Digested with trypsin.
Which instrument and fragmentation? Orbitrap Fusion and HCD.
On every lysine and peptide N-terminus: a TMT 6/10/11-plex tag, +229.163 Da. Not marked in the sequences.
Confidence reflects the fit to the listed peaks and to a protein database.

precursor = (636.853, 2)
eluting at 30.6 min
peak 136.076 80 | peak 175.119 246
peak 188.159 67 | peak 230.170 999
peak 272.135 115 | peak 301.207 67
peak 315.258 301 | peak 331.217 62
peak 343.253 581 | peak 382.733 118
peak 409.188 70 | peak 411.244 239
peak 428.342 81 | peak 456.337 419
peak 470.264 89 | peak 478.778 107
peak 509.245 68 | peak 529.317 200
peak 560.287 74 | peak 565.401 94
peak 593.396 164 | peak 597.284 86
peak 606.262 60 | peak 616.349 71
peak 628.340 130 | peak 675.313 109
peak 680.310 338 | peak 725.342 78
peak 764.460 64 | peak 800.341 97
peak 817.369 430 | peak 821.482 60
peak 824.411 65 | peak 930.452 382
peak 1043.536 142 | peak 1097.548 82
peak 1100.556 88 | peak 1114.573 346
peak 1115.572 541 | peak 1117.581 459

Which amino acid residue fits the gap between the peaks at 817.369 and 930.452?
Taking the difference yields 113.083, in agreement with leucine or isoleucine (L/I), residue mass 113.084.

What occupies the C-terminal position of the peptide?
Arginine, symbol R.

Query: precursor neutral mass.
Result 1271.691 Da; calc: (m/z − 1.00728) × 2.

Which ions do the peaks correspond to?
175.119 [y1 +R] | 509.245 [y4 +GYN] | 680.310 [y6 +GN] | 817.369 [y7 +H] | 409.188 [y7²⁺] | 930.452 [y8 +L] | 343.253 [b1 +L] | 456.337 [b2 +L] | 593.396 [b3 +H] | 764.460 [b5 +GN] | 382.733 [b5²⁺] | 821.482 [b6 +G] | 411.244 [b6²⁺] | 272.135 [y2-NH3] | 606.262 [y5-NH3] | 800.341 [y7-NH3] | 315.258 [a1] | 428.342 [a2] | 565.401 [a3] | 628.340 [p-NH3²⁺] | 136.076 [immonium Y] | 230.170 [intact tag]

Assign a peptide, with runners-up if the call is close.
1) LLHGNGYNR (confidence 99%)